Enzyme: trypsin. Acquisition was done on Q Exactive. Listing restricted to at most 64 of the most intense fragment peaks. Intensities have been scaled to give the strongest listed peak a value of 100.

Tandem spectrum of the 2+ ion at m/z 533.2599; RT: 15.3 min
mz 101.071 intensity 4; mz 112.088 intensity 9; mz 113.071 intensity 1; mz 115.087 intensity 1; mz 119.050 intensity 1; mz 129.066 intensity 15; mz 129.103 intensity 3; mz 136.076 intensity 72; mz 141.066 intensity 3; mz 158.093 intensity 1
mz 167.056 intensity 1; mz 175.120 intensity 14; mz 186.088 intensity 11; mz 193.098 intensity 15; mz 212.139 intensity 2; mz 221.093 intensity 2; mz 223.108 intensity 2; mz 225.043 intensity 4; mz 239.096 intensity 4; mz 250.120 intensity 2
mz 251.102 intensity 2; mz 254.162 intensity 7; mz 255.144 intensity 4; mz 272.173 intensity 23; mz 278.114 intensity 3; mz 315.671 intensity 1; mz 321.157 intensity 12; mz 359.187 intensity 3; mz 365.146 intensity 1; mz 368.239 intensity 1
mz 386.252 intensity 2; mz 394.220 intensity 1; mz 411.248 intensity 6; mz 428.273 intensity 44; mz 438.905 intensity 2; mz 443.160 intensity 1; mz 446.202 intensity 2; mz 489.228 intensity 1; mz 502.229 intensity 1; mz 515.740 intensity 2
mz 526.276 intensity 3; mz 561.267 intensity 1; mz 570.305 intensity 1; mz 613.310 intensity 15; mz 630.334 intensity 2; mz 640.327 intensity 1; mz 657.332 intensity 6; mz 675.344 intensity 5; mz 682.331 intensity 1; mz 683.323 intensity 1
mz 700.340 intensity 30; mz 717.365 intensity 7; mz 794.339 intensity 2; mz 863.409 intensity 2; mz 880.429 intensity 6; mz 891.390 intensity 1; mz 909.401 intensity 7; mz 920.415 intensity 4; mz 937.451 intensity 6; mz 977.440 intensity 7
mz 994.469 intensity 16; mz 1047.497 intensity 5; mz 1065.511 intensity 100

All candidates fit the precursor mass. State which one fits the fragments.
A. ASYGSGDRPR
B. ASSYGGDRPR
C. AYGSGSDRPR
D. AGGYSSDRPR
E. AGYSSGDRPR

D.

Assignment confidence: very strong
Labelled peaks: 1065.51 is parent | 136.08 is immonium Y | 428.27 is y3 | 700.34 is y6-NH3 | 272.17 is y2 | 994.47 is y9 | 129.07 is b2 | 193.10 is GY-CO internal | 613.31 is y5-NH3 | 175.12 is y1 | 186.09 is b3 | 112.09 is immonium R-NH3 | 717.37 is y6 | 977.44 is y9-NH3 | 254.16 is y2-H2O | 937.45 is y8 | 411.25 is y3-NH3 | 880.43 is y7 | 101.07 is a2 | 255.14 is y2-NH3 | 526.28 is y4-NH3 | 359.19 is y6²⁺ | 278.11 is GGY internal | 251.10 is YS internal | 794.34 is b8 | 863.41 is y7-NH3 | 630.33 is y5 | 223.11 is YS-CO internal | 221.09 is GY internal | 446.20 is b9²⁺ | 365.15 is GGYS internal | 489.23 is y9-NH3²⁺ | 315.67 is y5²⁺ | 891.39 is b9 | 158.09 is a3